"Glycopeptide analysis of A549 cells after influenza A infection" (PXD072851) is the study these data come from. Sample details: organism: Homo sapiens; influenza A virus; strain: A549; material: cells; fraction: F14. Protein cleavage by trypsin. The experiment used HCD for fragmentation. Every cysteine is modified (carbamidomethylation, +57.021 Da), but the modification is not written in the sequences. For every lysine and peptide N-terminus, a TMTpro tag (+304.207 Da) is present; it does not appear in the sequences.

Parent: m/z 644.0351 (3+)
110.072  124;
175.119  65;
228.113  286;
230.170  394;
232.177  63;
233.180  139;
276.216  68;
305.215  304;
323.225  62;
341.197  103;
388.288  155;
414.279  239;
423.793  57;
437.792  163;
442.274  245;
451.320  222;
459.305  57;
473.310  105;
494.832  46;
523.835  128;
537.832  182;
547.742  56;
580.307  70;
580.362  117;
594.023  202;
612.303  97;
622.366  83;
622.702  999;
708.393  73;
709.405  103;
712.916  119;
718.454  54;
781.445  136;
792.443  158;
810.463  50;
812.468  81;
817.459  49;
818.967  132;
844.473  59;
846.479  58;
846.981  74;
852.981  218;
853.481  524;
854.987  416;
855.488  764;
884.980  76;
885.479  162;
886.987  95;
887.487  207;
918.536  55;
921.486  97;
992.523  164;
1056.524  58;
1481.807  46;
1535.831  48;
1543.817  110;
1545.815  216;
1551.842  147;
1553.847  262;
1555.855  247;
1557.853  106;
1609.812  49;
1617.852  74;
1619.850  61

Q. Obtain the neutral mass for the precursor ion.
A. Evaluating 3 × (m/z − 1.00728) gives 1929.083 Da.

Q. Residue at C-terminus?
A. Lysine, symbol K.

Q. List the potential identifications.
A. HKAEM[+15.9949]EEK
Estimated confidence: 99%

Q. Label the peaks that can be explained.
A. 451.320 (y1), 580.362 (y2), 709.405 (y3), 1056.524 (y6), 442.274 (b1), 437.792 (b2++), 473.310 (b3++), 537.832 (b4++), 792.443 (y4-CH4SO), 921.486 (y5-CH4SO), 992.523 (y6-CH4SO), 414.279 (a1), 622.702 (precursor-CH4SO+++), 110.072 (imm(H)), 305.215 (tag ion)